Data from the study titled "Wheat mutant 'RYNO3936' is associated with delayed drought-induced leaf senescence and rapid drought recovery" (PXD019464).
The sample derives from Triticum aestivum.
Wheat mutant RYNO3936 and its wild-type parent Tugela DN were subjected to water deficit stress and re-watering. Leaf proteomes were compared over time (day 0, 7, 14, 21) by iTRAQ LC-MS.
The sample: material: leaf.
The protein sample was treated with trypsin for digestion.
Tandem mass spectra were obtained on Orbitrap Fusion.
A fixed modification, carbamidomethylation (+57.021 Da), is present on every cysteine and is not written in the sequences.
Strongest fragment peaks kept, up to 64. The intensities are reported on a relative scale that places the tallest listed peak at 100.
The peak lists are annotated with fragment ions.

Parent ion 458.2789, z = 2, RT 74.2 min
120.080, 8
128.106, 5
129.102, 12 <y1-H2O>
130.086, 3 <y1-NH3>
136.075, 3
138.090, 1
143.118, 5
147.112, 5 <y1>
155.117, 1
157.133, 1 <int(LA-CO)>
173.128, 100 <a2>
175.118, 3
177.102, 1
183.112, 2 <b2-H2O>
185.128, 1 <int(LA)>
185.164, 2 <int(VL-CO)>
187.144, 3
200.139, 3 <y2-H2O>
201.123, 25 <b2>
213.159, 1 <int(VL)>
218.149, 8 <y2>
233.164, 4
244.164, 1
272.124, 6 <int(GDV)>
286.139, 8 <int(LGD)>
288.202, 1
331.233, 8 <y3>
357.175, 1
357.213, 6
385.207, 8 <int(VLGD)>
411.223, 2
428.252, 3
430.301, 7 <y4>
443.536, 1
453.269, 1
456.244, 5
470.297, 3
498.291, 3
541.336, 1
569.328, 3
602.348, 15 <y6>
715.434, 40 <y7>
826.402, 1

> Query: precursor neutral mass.
Neutral mass: 914.543 Da; formula: (m/z − 1.00728) × 2.

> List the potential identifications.
1. TVLGDVLAK (prob. 99%)

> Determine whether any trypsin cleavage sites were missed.
No missed cleavages.

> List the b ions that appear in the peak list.
b2.

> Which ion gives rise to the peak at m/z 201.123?
m/z 201.123 is assigned as b2, that is, the first 2 residues (TV), charge 1+.